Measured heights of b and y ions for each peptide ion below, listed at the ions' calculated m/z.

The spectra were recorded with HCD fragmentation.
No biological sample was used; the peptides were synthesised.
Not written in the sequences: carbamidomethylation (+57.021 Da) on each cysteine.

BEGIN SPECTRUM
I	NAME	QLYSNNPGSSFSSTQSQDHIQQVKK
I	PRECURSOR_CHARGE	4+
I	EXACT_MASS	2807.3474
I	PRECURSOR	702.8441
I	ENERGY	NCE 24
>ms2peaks
807.4157 : 100 = y14++, 697.0151 : 79 = y19+++, 763.8997 : 43 = y13++, 924.4659 : 43 = y16++,
880.9500 : 36 = y15++, 967.9819 : 36 = y17++, 720.3311 : 29 = b6, 856.4089 : 14 = y23+++,
996.4927 : 14 = y18++, 1045.0190 : 14 = y19++
END SPECTRUM

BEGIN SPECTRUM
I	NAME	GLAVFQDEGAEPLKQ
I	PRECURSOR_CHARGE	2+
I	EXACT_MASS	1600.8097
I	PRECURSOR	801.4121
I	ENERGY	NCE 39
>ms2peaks
242.1499 : 100 = b3, 171.1128 : 95 = b2, 275.1714 : 50 = y2, 485.3082 : 49 = y4,
147.0764 : 11 = y1, 341.2183 : 7 = b4, 388.2554 : 5 = y3, 986.4789 : 5 = y9,
1261.6060 : 5 = y11, 742.4094 : 4 = y7, 614.3508 : 3 = y5, 871.4520 : 3 = y8,
1114.5375 : 2 = y10
END SPECTRUM

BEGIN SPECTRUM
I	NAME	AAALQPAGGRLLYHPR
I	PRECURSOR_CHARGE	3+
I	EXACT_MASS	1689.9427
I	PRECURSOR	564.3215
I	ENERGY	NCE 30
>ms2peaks
618.8516 : 100 = y11++, 682.8809 : 33 = y12++, 214.1186 : 20 = b3, 774.9415 : 17 = y14++,
739.4230 : 14 = y13++, 143.0815 : 10 = b2, 327.2027 : 6 = b4, 455.2613 : 2 = b5,
534.8067 : 2 = y9++, 570.3253 : 2 = y10++, 272.1717 : 1 = y2, 810.4601 : 1 = y15++
END SPECTRUM

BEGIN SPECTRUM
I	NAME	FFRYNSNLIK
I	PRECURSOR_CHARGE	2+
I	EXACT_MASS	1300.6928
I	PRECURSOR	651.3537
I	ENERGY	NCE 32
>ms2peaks
1042.5105 : 100 = b8, 929.4265 : 94 = b7, 147.1128 : 75 = y1, 260.1969 : 43 = y2,
1155.5946 : 42 = b9, 465.2169 : 24 = b7++, 521.7589 : 16 = b8++, 815.3835 : 11 = b6,
728.3515 : 7 = b5, 851.4622 : 6 = y7, 373.2809 : 5 = y3, 408.1954 : 4 = b6++,
578.3009 : 4 = b9++, 295.1441 : 3 = b2, 577.8195 : 3 = y9++, 614.3085 : 3 = b4,
688.3988 : 3 = y6, 574.3559 : 2 = y5
END SPECTRUM

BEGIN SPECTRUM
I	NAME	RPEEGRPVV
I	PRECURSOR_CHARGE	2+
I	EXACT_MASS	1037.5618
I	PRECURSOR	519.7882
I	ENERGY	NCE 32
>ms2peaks
882.4680 : 100 = y8, 363.1881 : 83 = b6++, 461.2487 : 35 = b8++, 527.3300 : 30 = y5,
656.3726 : 28 = y6, 441.7376 : 26 = y8++, 512.2463 : 25 = b4, 785.4152 : 22 = y7,
254.1611 : 21 = b2, 314.2074 : 19 = y3, 383.2037 : 19 = b3, 569.2678 : 13 = b5,
118.0863 : 8 = y1, 725.3689 : 8 = b6, 411.7145 : 6 = b7++, 217.1547 : 4 = y2
END SPECTRUM

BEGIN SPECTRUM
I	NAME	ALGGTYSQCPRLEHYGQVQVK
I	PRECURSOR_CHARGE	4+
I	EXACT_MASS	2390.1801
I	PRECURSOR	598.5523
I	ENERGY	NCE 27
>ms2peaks
736.3602 : 100 = y19+++, 185.1284 : 25 = b2, 664.6634 : 22 = y16+++, 914.9598 : 22 = y15++,
717.3457 : 14 = b13++, 698.3459 : 12 = y17+++, 727.3992 : 10 = y12++, 610.3090 : 8 = y15+++,
807.4145 : 8 = y13++, 871.4438 : 8 = y14++, 996.4915 : 8 = y16++, 658.3882 : 5 = y6,
581.2983 : 4 = y14+++, 821.4516 : 4 = y7, 147.1128 : 3 = y1, 242.1499 : 3 = b3,
479.7589 : 3 = y8++, 774.0549 : 2 = y20+++, 246.1812 : 1 = y2, 411.2294 : 1 = y7++,
958.5105 : 1 = y8
END SPECTRUM

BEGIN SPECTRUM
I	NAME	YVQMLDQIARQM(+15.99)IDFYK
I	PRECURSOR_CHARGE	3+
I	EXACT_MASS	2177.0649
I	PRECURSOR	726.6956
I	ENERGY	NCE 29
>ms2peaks
958.4739 : 100 = y15++, 894.4446 : 66 = y14++, 828.9243 : 41 = y13++, 772.3823 : 36 = y12++,
263.1390 : 30 = b2, 391.1976 : 25 = b3, 457.2445 : 19 = y3, 714.8688 : 18 = y11++,
147.1128 : 17 = y1, 310.1761 : 16 = y2, 594.2975 : 11 = y9++, 650.8395 : 10 = y10++,
1008.0081 : 8 = y16++, 572.2715 : 7 = y4, 522.2381 : 4 = b4, 685.3555 : 4 = y5
END SPECTRUM

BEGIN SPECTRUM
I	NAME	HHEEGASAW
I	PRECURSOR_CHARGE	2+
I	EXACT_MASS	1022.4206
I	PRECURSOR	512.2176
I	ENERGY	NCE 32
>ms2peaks
205.0972 : 100 = y1, 275.1251 : 42 = b2, 819.3380 : 41 = b8, 661.2689 : 34 = b6,
748.3009 : 29 = b7, 276.1343 : 22 = y2, 590.2318 : 15 = b5, 749.3101 : 12 = y7,
295.6195 : 10 = b5++, 404.1677 : 9 = b3, 533.2103 : 9 = b4, 374.6541 : 8 = b7++,
267.1088 : 7 = b4++, 331.1381 : 5 = b6++
END SPECTRUM

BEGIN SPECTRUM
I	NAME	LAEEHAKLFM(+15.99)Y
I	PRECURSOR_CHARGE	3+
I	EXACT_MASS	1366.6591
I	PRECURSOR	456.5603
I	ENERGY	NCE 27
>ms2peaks
627.7948 : 100 = y10++, 182.0812 : 30 = y1, 592.2762 : 19 = y9++, 463.2336 : 13 = y7++,
185.1284 : 12 = b2, 329.1166 : 10 = y2, 788.4011 : 9 = y6, 527.7549 : 8 = y8++,
717.3640 : 5 = y5, 779.4046 : 5 = b7, 925.4600 : 5 = y7, 314.1711 : 4 = b3,
476.1850 : 4 = y3, 593.7999 : 4 = b10++, 290.6399 : 2 = b5++, 1054.5027 : 2 = y8,
520.2822 : 1 = b9++, 580.2725 : 1 = b5
END SPECTRUM

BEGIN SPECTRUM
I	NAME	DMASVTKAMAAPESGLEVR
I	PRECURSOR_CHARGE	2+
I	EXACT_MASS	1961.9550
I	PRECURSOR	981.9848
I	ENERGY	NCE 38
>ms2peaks
247.0747 : 100 = b2, 886.4629 : 94 = y8, 1230.6147 : 82 = y12, 175.1190 : 77 = y1,
1159.5776 : 75 = y11, 318.1118 : 74 = b3, 1028.5371 : 70 = y10, 957.5000 : 62 = y9,
274.1874 : 52 = y2, 660.3675 : 44 = y6, 405.1439 : 31 = b4, 1358.7097 : 22 = y13,
804.3920 : 17 = b8, 1459.7573 : 16 = y14, 504.2122 : 8 = b5, 403.2299 : 7 = y3,
573.3355 : 6 = y5, 605.2599 : 6 = b6, 730.3823 : 6 = y14++
END SPECTRUM

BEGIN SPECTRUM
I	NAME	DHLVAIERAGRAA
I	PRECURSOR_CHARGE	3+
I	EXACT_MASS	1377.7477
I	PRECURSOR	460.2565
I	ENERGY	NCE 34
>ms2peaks
563.8382 : 100 = y11++, 507.2962 : 68 = y10++, 253.0931 : 54 = b2, 457.7620 : 20 = y9++,
422.2434 : 15 = y8++, 366.1772 : 11 = b3, 301.1801 : 6 = y6++, 445.2518 : 5 = y5,
374.2146 : 2 = y4, 465.2456 : 2 = b4, 536.2827 : 2 = b5
END SPECTRUM

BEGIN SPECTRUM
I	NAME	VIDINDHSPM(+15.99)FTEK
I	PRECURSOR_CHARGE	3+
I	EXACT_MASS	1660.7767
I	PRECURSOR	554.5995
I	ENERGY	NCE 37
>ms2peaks
147.1128 : 100 = y1, 768.3597 : 68 = y6, 213.1598 : 60 = b2, 855.3917 : 55 = y7,
377.2031 : 52 = y3, 693.8215 : 52 = b12++, 725.3194 : 52 = y12++, 276.1554 : 49 = y2,
524.2715 : 36 = y4, 611.2639 : 34 = y10++, 496.7289 : 27 = y8++, 667.8059 : 27 = y11++,
992.4506 : 27 = y8, 328.1867 : 21 = b3, 1221.5205 : 17 = y10, 781.8614 : 15 = y13++,
671.3069 : 10 = y5, 1107.4775 : 10 = y9, 384.6835 : 5 = y6++
END SPECTRUM

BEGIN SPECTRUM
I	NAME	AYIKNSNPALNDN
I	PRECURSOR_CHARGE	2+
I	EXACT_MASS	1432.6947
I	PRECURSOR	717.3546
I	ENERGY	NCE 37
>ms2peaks
791.4046 : 100 = b7, 235.1077 : 98 = b2, 248.0877 : 64 = y2, 133.0608 : 44 = y1,
362.1306 : 40 = y3, 643.3046 : 31 = y6, 348.1918 : 22 = b3, 590.3297 : 19 = b5,
959.4945 : 19 = b9, 475.2147 : 13 = y4, 677.3617 : 13 = b6, 444.7323 : 9 = b8++,
476.2867 : 5 = b4, 1072.5786 : 5 = b10, 757.3475 : 4 = y7, 1086.5175 : 3 = y10,
546.2518 : 2 = y5, 888.4574 : 2 = b8
END SPECTRUM

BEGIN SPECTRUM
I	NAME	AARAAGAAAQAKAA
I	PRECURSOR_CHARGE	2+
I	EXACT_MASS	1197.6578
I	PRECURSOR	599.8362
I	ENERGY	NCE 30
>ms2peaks
555.3123 : 100 = b13++, 910.4854 : 72 = b11, 839.4482 : 41 = b10, 289.1870 : 17 = y3,
420.2278 : 17 = b10++, 711.3896 : 17 = b9, 519.7938 : 13 = b12++, 360.2242 : 8 = y4,
455.7463 : 8 = b11++, 564.3176 : 7 = y13++, 640.3525 : 7 = b8, 143.0815 : 5 = b2,
1038.5803 : 4 = b12, 161.0921 : 3 = y2, 441.2568 : 3 = b5, 569.3154 : 3 = b7,
356.1985 : 2 = b9++, 528.7991 : 2 = y12++, 559.3198 : 2 = y6, 488.2827 : 1 = y5,
758.4155 : 1 = y9
END SPECTRUM